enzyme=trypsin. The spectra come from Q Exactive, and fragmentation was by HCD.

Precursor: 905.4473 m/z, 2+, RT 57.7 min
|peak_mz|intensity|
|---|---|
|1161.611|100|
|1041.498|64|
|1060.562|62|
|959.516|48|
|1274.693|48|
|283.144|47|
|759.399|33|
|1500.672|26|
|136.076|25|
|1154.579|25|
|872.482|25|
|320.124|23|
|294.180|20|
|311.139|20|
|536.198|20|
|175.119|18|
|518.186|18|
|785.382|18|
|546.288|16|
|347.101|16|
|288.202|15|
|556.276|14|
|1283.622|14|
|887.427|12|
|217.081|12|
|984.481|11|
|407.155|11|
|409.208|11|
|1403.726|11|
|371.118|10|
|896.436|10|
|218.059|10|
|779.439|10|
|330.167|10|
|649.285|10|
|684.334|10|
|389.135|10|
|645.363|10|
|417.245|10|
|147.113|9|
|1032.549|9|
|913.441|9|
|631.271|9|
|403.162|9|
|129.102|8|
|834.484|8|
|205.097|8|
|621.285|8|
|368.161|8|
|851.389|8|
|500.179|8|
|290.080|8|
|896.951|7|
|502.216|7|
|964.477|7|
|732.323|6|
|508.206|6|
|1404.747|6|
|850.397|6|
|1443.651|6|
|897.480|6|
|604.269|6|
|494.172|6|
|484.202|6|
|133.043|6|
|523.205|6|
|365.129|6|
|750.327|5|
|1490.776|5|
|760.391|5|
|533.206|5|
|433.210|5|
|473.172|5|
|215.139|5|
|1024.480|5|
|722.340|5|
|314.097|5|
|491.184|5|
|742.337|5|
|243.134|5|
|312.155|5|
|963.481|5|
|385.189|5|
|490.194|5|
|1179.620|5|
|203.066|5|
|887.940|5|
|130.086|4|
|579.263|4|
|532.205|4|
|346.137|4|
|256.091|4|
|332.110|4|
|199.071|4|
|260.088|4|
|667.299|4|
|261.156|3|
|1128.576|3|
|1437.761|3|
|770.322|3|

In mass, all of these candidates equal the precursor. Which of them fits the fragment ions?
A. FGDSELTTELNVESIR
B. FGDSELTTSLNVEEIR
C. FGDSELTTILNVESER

The peptide is FGDSELTTSLNVEEIR (B).

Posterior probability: 0.99
Matched peaks: y10 = 1161.61; y9 = 1060.56; y8 = 959.52; y11 = 1274.69; y6 = 759.40; y7 = 872.48; b3 = 320.12; b5 = 536.20; y1 = 175.12; b5-H2O = 518.19; y4 = 546.29; y2 = 288.20; internal SE = 217.08; b4 = 407.16; y12 = 1403.73; precursor-H2O^2+ = 896.44; internal SEL = 330.17; b6 = 649.29; y3 = 417.25; b6-H2O = 631.27; b2 = 205.10; a6 = 621.29; b7-H2O = 732.32; a5 = 508.21; b7 = 750.33; y13 = 1490.78; internal LT = 215.14; internal DSE-H2O = 314.10; internal EL = 243.13; internal SEL-H2O = 312.16; internal DS = 203.07; internal DSE = 332.11; internal SE-H2O = 199.07; internal GDS = 260.09
Probably mixed in: YFGC(cam)ELGAQTQFDFK/2 at m/z 905.91, with y1 = 147.11; y2 = 294.18; b2 = 311.14; b3 = 368.16; y3 = 409.21; y4 = 556.28; y5 = 684.33; b6 = 770.32; y6 = 785.38; y7 = 913.44; y8 = 984.48; y9 = 1041.50; y10 = 1154.58; y11 = 1283.62; y12 = 1443.65; y13 = 1500.67